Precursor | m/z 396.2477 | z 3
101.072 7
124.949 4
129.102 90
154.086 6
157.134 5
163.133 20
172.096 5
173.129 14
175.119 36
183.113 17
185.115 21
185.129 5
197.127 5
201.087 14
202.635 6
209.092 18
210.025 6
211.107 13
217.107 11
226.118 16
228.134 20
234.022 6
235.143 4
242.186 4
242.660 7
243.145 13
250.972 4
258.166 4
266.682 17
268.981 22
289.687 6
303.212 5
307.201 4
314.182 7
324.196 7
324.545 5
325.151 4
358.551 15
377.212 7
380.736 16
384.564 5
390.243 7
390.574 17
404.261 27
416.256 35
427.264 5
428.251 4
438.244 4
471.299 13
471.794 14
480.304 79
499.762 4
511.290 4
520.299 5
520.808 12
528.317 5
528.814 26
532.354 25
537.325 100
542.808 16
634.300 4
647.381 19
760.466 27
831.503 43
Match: INKALDKTKR (prob. 0.99)
Precursor mass error: +1.6 ppm
Order not shown by the fragments: none
Peak annotations:
m/z 537.33: y9++
m/z 480.30: y8++
m/z 831.50: y7
m/z 175.12: y1
m/z 416.26: y7++
m/z 760.47: y6
m/z 404.26: y3
m/z 528.81: y9-NH3++
m/z 532.35: y4
m/z 228.13: b2
m/z 647.38: y5
m/z 390.57: precursor-NH3+++
m/z 266.68: y4++
m/z 380.74: y6++
m/z 358.55: y9+++
m/z 471.79: y8-NH3++
m/z 243.15: int. NK
m/z 471.30: y8-H2O++
m/z 211.11: b2-NH3
m/z 324.20: y5++
m/z 390.24: precursor-H2O+++
m/z 314.18: int. NKA
m/z 202.64: y3++
m/z 528.32: y9-H2O++
m/z 303.21: y2
m/z 185.13: int. AL
m/z 427.26: b4
m/z 157.13: int. AL-CO
m/z 258.17: y4-NH3++
m/z 428.25: int. KALD

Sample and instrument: In terms of species, the sample is from Homo sapiens. The digestion used trypsin. Fragmentation: HCD.